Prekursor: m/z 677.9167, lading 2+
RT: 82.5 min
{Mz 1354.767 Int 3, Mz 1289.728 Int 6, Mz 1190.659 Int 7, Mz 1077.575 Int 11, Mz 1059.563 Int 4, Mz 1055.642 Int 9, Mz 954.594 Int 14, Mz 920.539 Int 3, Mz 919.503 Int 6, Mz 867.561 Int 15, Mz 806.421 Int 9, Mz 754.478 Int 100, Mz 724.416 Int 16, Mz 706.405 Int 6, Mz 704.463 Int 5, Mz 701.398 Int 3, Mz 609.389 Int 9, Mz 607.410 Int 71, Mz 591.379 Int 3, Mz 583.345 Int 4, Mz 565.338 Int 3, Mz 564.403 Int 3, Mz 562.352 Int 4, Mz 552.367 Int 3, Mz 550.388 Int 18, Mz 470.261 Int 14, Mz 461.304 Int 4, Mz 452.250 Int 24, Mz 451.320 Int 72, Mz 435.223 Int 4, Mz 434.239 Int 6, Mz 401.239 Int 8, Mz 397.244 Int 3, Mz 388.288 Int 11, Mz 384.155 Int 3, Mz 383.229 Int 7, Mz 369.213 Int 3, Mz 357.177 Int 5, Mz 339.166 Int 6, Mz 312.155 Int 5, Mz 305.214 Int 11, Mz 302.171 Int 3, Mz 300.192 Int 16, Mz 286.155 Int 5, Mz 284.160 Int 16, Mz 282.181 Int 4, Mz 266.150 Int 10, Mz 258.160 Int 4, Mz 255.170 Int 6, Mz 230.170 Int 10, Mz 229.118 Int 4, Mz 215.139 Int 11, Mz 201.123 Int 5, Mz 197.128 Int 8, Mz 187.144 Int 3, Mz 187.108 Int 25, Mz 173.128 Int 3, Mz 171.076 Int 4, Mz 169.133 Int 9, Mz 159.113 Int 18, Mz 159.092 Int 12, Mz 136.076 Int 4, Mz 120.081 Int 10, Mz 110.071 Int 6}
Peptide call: SVITSIFGVK[TMTpro] (confident, 99%)
Modifications: a TMTpro tag on K10
Theoretical neutral mass: 1353.8192 Da
Error: -0.3 ppm
Share of listed intensity explained: 65%
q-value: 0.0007
Source protein: Isoleucine--tRNA ligase, cytoplasmic (Iars1, F1LS86)
Neutral mass: 1353.819 Da
Order not shown by the fragments: S1-V2
Ion assignments: 120.081 = Imm-F, 159.113 = a2, 173.128 = internal-SI-CO, 187.108 = b2, 187.144 = internal-IT-CO, 197.128 = internal-IT-H2O, 201.123 = internal-SI, 215.139 = internal-IT, 282.181 = b3-H2O, 284.160 = internal-ITS-H2O, 300.192 = b3, 302.171 = internal-ITS, 305.214 = cleaved tag, 383.229 = b4-H2O, 401.239 = b4, 451.320 = y1, 470.261 = b5-H2O, 550.388 = y2, 583.345 = b6-H2O, 607.410 = y3, 754.478 = y4, 867.561 = y5, 954.594 = y6, 1055.642 = y7

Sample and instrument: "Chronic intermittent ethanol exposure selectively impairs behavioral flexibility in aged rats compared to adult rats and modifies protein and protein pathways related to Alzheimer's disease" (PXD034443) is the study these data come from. Sample species: Rattus norvegicus. Digestion protease: trypsin. Acquisition was done on Q Exactive HF.